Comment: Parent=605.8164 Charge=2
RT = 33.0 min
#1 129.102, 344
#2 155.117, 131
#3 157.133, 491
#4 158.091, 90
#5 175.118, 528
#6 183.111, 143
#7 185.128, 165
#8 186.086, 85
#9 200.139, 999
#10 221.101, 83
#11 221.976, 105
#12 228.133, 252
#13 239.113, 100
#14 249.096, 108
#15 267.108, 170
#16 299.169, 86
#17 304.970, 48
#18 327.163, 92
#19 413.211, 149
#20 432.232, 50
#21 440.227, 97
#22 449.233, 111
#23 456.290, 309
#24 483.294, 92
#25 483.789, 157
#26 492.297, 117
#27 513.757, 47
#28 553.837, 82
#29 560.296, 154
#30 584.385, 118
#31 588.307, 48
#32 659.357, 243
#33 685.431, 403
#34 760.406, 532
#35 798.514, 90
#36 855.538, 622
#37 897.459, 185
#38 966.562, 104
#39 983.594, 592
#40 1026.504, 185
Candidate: AIEHTVQWAR
Match confidence: 99%
Runners-up: none
Error: -5.9 ppm; Bonds covered: 7 of 9; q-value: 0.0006; Taxon: Mus musculus; Residues the ladder does not order: A1-I2, W8-A9
Peak assignments:
157.133	a2
158.091	y1-17
175.118	y1
185.128	b2
432.232	y3
440.227	y7-18^2
449.233	y7^2
513.757	y8^2
560.296	y4
659.357	y5
760.406	y6
897.459	y7
1026.504	y8

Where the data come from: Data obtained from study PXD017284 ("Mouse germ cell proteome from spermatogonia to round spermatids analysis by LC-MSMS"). Organism(s): Mus musculus. The sample: material: male germ cells; fraction: fraction 3. The peptides result from digestion with trypsin. Acquisition details: instrument Q Exactive HF, fragmentation HCD.